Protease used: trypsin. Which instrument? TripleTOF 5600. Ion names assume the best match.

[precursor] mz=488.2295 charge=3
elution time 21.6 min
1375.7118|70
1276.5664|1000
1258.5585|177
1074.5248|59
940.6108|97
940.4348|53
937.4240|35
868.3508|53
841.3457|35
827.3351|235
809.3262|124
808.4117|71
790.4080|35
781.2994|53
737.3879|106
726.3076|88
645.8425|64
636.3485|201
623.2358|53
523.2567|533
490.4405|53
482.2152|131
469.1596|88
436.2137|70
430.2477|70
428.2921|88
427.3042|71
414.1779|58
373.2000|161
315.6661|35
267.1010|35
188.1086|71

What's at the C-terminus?
Residue: arginine (R).

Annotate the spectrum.
y3 +NFR 436.2137
y4 +S 523.2567
y5 +L 636.3485
y6 +T 737.3879
y7 +A 808.4117
y9 +HE 1074.5248
y11 +SD 1276.5664
y12 +V 1375.7118
b7 726.3076
b8 +T 827.3351
b8 2+ 414.1779
b9 +L 940.4348
y7-H2O 790.4080
y11-H2O 1258.5585
b8-H2O 809.3262
precursor-H2O 3+ 482.2152
internal-ATLS 373.2000
internal-SDHE 469.1596

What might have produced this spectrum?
{"SVSDHEATLSNFR": "99%"}